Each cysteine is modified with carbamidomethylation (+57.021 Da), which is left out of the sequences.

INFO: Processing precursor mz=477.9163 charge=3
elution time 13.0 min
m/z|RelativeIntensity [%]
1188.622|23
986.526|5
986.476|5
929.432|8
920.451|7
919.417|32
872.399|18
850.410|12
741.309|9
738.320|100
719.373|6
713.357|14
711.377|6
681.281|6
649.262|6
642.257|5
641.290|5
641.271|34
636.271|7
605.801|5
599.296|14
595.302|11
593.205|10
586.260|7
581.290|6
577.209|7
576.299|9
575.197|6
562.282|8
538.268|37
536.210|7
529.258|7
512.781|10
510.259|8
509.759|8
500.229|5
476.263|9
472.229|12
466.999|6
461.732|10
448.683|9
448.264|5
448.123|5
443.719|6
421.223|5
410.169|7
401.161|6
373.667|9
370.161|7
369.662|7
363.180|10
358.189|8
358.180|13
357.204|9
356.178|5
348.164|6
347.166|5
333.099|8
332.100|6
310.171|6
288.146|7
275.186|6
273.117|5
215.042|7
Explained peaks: 576.299 = y6 | 713.357 = y7 +H | 850.410 = y8 +H | 509.759 = y10++ +PA | 538.268 = y11++ +G | 1188.622 = y12 +I | 719.373 = b7 | 529.258 = y11-H2O++ | 605.801 = b12-H2O++ | 510.259 = y10++ 13C
Peptide matches:
- DKIGPAHHVSADGK: fair

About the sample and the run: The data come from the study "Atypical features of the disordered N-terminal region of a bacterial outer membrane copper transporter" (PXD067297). The sample analysed here came from Caulobacter vibrioides NA1000. Experimental condition: strain: NA1000; medium: PYE. Proteolytic enzyme: trypsin. The instrument in this experiment was timsTOF Pro.